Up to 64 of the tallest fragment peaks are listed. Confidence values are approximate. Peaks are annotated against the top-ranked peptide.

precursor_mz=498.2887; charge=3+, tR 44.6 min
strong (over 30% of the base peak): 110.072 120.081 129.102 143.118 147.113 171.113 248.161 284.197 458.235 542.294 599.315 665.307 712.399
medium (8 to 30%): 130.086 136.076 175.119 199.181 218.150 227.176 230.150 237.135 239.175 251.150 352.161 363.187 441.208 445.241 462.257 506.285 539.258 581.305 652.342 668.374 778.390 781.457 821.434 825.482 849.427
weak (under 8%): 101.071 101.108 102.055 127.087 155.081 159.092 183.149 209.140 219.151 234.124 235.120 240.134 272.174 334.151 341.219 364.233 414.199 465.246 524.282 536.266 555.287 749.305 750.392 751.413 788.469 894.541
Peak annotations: 101.071 = Q immonium, 101.108 = a1, 110.072 = H immonium, 120.081 = b2-H2O²⁺, 129.102 = y1-H2O, 130.086 = y1-NH3, 147.113 = y1, 199.181 = internal LL-CO, 209.140 = internal HV-CO, 227.176 = internal LL, 230.150 = y2-H2O, 237.135 = internal HV, 240.134 = b2-NH3, 248.161 = y2, 251.150 = internal IH, 352.161 = internal HVD, 363.187 = y3, 364.233 = internal LIH, 441.208 = b4-NH3, 458.235 = b4, 462.257 = y4, 465.246 = internal IHVD, 555.287 = b5, 581.305 = y5-H2O, 599.315 = y5, 668.374 = b6, 712.399 = y6, 781.457 = b7, 825.482 = y7, 894.541 = b8
Top candidate: KQSNPLLIHVDTK
Conf.: confident
Competing matches: none
Elemental formula: C66H113N19O20 | Mass error: +2.2 ppm | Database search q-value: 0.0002 | Protein match: Prolyl endopeptidase (PREP, P48147) | Location: 665-677
Likely interfering peptide: RFTMELAK/2 at m/z 498.27, with 218.150 = y2, 536.266 = b4, 665.307 = b5, 778.390 = b6, 849.427 = b7

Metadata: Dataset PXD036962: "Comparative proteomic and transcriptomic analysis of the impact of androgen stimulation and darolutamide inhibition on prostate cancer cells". The sample analysed here came from Homo sapiens. Conditions of this sample: strain: VCaP; material: prostate cancer cell line. The protease here was trypsin. Fragment spectra were generated by HCD and measured on Q Exactive Plus.